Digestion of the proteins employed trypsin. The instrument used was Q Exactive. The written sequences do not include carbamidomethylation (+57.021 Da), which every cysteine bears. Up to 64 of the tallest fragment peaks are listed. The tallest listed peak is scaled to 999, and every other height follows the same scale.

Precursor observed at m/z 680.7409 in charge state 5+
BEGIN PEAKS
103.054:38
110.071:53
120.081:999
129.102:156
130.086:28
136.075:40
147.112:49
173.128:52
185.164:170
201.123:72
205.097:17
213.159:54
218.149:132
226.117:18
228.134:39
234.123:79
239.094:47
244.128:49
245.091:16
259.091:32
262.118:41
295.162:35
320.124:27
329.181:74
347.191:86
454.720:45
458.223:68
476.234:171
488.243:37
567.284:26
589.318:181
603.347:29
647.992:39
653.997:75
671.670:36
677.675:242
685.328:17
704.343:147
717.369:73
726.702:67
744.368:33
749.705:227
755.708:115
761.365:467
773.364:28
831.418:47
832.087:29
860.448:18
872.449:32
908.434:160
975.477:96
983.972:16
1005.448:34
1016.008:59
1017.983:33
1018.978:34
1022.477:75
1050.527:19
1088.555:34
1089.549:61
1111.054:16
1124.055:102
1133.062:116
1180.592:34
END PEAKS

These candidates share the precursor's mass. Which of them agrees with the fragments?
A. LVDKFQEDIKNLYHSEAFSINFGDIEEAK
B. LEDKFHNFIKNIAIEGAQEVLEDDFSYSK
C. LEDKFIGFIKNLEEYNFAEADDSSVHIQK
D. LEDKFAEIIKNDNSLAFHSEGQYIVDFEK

A, i.e. LVDKFQEDIKNLYHSEAFSINFGDIEEAK. Matched ions (b and y): 27 for A, 1 for B, 1 for C and 1 for D.

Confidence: 0.99
Interpreted peaks: [(120.081, "immonium F"), (761.365, "y7"), (677.675, "b17^3+"), (589.318, "y5"), (476.234, "y4"), (185.164, "a2"), (908.434, "y8"), (129.102, "y1-H2O"), (704.343, "y6"), (218.149, "y2"), (1133.062, "b19^2+"), (755.708, "b19^3+"), (1124.055, "b19-H2O^2+"), (975.477, "b8"), (347.191, "y3"), (234.123, "int NF-CO"), (653.997, "b16^3+"), (1022.477, "y9"), (329.181, "y3-H2O"), (201.123, "y2-NH3"), (458.223, "y4-H2O"), (726.702, "b18^3+"), (1089.549, "b18^2+"), (1016.008, "b17^2+"), (213.159, "b2"), (110.071, "immonium H"), (147.112, "y1"), (244.128, "int DK"), (831.418, "b21^3+"), (454.720, "y8^2+"), (262.118, "int NF"), (136.075, "immonium Y"), (228.134, "int NL"), (488.243, "b8^2+"), (295.162, "y5^2+"), (1088.555, "b9"), (1180.592, "b20-H2O^2+"), (1005.448, "y9-NH3"), (872.449, "b14^2+"), (259.091, "int EE"), (603.347, "b5"), (130.086, "y1-NH3"), (320.124, "int FGD"), (860.448, "b7"), (685.328, "y12^2+"), (205.097, "int FG")]